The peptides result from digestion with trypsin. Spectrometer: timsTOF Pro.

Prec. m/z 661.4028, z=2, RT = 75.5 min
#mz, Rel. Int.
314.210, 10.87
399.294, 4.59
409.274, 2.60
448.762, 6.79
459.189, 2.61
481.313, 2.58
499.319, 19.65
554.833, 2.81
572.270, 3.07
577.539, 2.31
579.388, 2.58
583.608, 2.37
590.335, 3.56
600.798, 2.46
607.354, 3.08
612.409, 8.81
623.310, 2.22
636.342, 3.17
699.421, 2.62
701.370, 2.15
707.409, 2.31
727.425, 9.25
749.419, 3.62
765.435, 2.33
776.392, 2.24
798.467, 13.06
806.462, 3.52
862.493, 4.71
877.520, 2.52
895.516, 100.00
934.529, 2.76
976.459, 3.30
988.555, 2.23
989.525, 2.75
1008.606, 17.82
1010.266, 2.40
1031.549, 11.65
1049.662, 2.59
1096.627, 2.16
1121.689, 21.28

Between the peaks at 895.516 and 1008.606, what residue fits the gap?
The match is leucine or isoleucine (L/I): gap 113.090, residue mass 113.084.

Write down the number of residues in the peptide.
13 amino acid residues.

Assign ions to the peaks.
mz,ion
499.32,y(5)
612.41,y(6)
727.43,y(7)
798.47,y(8)
895.52,y(9)
1008.61,y(10)
1121.69,y(11)
314.21,b(3)
877.52,y(9)-H2O
409.27,b(4)-H2O

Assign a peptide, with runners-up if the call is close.
  TVILPADLPAALK | 99%